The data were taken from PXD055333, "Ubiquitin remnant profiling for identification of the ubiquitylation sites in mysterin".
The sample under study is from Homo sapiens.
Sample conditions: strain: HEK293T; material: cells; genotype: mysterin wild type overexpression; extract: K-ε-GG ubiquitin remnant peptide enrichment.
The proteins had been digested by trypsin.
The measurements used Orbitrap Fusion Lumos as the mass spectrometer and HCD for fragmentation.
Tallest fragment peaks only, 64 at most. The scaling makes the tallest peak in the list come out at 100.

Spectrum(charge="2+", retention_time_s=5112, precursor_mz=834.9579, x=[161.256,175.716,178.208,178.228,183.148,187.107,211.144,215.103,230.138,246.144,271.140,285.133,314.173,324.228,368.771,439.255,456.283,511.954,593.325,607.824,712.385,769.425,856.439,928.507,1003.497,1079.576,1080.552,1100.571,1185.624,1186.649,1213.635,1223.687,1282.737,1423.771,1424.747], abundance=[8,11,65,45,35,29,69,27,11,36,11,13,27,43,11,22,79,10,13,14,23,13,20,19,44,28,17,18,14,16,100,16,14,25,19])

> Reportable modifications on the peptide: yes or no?
Yes, the peptide has a diglycine remnant of ubiquitin on K5.

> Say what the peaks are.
{"y2": 246.144, "y4": 456.283, "b2": 215.103, "b3": 314.173, "b6": 856.439, "b7": 1003.497, "b9": 1213.635, "b11": 1423.771, "b11++": 712.385, "y4-NH3": 439.255, "a2": 187.107, "internal PI-CO": 183.148, "internal PI": 211.144, "internal HF": 285.133, "internal IPL": 324.228}

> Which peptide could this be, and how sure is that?
DVVYK(+114.04)HFPIPLIN - very strong

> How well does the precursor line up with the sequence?
m/z calculated: 834.9590. Resulting error: -1.4 ppm.

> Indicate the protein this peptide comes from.
E3 ubiquitin-protein ligase RNF213 (RNF213, Q63HN8), residues 3155 to 3167.